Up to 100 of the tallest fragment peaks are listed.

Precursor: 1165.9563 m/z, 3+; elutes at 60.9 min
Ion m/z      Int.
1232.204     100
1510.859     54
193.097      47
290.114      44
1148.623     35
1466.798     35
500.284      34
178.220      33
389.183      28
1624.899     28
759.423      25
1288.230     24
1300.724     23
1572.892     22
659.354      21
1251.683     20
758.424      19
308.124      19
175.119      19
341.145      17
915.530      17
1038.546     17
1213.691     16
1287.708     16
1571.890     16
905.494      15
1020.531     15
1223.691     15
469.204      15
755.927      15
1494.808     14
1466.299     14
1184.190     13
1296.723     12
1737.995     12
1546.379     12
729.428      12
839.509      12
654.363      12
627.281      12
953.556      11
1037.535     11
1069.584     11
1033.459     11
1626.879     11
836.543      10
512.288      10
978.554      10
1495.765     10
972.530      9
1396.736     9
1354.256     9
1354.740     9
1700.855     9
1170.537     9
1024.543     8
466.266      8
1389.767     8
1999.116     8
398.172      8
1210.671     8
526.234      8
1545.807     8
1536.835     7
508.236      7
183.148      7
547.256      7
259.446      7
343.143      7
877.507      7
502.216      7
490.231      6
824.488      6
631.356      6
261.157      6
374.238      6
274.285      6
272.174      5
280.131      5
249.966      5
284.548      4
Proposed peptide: (+57.02)-YSVTGPGADQPPTGIFIINPISGQLSVTKPLDR, 35%
Precursor neutral mass: 3494.847 Da
Ions assigned:
m/z 1232.204: y(23)^2
m/z 1510.859: y(14)
m/z 193.097: a(1)
m/z 290.114: b(2)-H2O
m/z 1466.798: y(28)^2 M+1
m/z 500.284: y(4)
m/z 389.183: b(3)-H2O
m/z 1624.899: y(15)
m/z 1300.724: y(12)
m/z 308.124: b(2)
m/z 175.119: y(1)
m/z 341.145: int. DQP
m/z 915.530: y(8)
m/z 1213.691: y(11)
m/z 1287.708: y(24)-NH3^2
m/z 1223.691: y(23)-NH3^2
m/z 469.204: int. PGADQ
m/z 755.927: y(14)^2
m/z 1494.808: y(29)^2
m/z 1466.299: y(28)^2
m/z 1737.995: y(16)
m/z 729.428: y(6)
m/z 1033.459: b(10)
m/z 466.266: int. PPTGI
m/z 1536.835: y(30)-NH3^2
m/z 508.236: b(4)
m/z 547.256: b(5)-H2O
m/z 490.231: b(4)-H2O
m/z 280.131: a(2)

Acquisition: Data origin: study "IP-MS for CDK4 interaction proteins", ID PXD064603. The origin of the sample is Homo sapiens. Sample conditions: strain: HEK-293T; material: cells; genotype: Flag empty vector; treatment: anti-Flag immunoprecipitation; time: 48 h after transfection; extract: Flag M2-agarose pull-down, SDS-PAGE. The sample was digested using trypsin. Measured on Orbitrap Fusion Lumos (HCD).